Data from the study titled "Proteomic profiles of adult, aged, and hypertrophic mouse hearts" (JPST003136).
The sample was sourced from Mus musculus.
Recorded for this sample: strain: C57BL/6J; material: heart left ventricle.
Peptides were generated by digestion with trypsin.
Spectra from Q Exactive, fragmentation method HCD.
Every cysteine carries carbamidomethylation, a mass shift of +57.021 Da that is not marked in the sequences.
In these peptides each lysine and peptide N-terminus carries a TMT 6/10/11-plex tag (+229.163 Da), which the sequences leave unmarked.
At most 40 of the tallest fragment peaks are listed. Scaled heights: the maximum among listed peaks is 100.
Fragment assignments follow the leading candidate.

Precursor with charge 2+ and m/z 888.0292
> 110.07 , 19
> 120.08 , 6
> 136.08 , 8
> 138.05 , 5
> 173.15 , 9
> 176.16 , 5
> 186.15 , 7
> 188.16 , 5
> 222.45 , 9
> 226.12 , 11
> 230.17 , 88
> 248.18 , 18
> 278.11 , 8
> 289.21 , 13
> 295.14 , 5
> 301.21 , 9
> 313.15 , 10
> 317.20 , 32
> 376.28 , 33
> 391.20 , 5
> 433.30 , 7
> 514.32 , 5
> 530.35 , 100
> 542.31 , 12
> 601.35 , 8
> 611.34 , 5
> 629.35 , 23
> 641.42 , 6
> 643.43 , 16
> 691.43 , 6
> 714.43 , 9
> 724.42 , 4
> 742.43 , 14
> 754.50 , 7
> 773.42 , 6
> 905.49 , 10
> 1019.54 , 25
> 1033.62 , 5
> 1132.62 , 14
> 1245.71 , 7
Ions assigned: y3 530.35, intact tag 230.17, y1 376.28, b1 317.20, b7 1019.54, b4 629.35, y4 643.43, b5 742.43, b8 1132.62, a1 289.21, b3 542.31, internal PQ 226.12, b6 905.49, internal PQS 313.15, a5 714.43, imm Y 136.08, internal YN 278.11, a4 601.35, y2 433.30, b9 1245.71, internal PQS-H2O 295.14, b4-H2O 611.34, y7 1033.62, a3 514.32, internal IYN 391.20, b5-H2O 724.42
Sequence: SPQSIYNLLPGK - 99%
PTMs: only the fixed ones | Formula: C76[13C]8H137N17[15N]2O22 | Intensity explained: 80% | Cleavages seen: 10 of 11 | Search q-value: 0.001 | Organism: Mus musculus | Precursor neutral mass: 1774.044 Da | Stretches of unproven order: P2-Q3